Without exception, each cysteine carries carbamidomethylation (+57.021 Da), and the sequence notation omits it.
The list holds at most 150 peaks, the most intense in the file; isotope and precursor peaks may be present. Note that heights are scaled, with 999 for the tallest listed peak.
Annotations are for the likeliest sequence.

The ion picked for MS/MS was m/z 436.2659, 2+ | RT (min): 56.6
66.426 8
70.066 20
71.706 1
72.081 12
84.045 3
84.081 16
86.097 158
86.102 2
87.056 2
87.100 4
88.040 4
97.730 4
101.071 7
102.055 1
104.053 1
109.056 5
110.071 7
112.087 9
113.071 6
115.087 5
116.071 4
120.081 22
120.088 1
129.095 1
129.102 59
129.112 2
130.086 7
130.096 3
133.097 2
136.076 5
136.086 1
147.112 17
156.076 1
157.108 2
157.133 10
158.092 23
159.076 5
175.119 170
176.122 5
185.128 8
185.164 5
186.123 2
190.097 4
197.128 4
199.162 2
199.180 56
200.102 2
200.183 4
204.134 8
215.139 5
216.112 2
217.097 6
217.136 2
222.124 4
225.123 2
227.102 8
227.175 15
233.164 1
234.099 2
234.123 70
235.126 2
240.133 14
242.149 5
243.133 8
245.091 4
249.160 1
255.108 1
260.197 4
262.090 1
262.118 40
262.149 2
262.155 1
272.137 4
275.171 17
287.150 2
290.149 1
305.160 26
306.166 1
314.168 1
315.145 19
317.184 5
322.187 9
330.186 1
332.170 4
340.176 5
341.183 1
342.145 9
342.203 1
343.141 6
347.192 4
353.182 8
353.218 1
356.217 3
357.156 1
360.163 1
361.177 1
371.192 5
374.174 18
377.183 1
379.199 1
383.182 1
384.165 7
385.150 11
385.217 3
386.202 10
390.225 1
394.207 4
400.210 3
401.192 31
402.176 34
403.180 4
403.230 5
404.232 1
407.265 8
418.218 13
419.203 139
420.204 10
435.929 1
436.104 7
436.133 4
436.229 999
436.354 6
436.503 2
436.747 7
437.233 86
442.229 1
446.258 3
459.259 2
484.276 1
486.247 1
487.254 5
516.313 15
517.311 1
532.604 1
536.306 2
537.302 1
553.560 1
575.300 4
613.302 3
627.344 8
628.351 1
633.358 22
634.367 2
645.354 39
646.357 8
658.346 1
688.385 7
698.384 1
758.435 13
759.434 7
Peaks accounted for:
- y1, 147.112
- y2, 204.134
- y3, 275.171
- y4, 403.230
- y5, 516.313
- y6, 645.354
- y7, 758.435
- b2, 227.175
- b3, 356.217
- y1-H2O, 129.102
- y1-NH3, 130.086
- y2-H2O, 186.123
- y4-H2O, 385.217
- y4-NH3, 386.202
- y6-H2O, 627.344
- a2, 199.180
- internal-ELQ-H2O, 353.182
- internal-ELQ, 371.192
- internal-ELQA, 442.229
- internal-LELQ, 484.276
- Imm-E-H2O, 84.045
- Imm-K-NH3, 84.081
- Imm-L/I, 86.097
- Imm-Q, 101.071
- Imm-E, 102.055
- Imm-L/I isotope, 87.100
- a2 isotope, 200.183
- y4 isotope, 404.232
- y6-H2O isotope, 628.351
- y6 isotope, 646.357
- y7 isotope, 759.434
Top candidate: LLELQAGK (very strong, 99%)
Formula: C39H70N10O12
Intensity explained: 19%
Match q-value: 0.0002
From protein: Glucosidase 2 subunit beta (Prkcsh, O08795)
Residues: 159-166
Species: Mus musculus
Residues the ladder does not order: none

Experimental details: Organism: Mus musculus. Recorded for this sample: material: whole brain; genotype: microglia-specific Grb2 knockout (Cx3cr1-Cre Grb2 fl/fl); health: hydrocephalus. Enzyme: trypsin. Setup: Q Exactive Plus, HCD.